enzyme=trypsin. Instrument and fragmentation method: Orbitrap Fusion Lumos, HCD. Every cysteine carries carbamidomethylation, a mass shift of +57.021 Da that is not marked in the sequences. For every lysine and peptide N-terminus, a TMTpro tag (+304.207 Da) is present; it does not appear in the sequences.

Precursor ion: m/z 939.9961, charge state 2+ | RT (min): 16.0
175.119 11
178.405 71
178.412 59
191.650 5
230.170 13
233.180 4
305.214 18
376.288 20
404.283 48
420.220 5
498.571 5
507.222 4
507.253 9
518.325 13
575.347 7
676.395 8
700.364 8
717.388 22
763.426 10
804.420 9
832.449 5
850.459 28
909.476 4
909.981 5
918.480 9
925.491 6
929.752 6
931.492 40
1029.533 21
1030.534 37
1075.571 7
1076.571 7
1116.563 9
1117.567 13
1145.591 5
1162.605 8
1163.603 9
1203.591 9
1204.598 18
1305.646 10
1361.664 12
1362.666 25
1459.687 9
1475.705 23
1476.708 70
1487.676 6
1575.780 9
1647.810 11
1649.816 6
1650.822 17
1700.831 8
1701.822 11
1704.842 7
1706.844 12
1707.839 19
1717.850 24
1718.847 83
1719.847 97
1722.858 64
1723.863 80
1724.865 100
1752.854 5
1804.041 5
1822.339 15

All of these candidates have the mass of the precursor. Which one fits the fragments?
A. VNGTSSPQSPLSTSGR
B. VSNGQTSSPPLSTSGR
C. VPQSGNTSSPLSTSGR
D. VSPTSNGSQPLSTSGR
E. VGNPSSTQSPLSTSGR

Candidate A. The b and y ions that match come to 18 for A, 8 for B, 10 for C, 8 for D and 11 for E.

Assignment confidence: very strong, 99%
Identified fragments: 175.119 y1, 305.214 cleaved tag, 376.288 a1, 404.283 b1, 420.220 y4, 507.253 y5, 518.325 b2, 575.347 b3, 676.395 b4, 700.364 y7-NH3, 717.388 y7, 763.426 b5, 804.420 y8, 832.449 b6-H2O, 850.459 b6, 1029.533 y10, 1075.571 b8, 1076.571 b8 isotope, 1116.563 y11, 1162.605 b9, 1163.603 b9 isotope, 1203.591 y12, 1361.664 y14, 1475.705 y15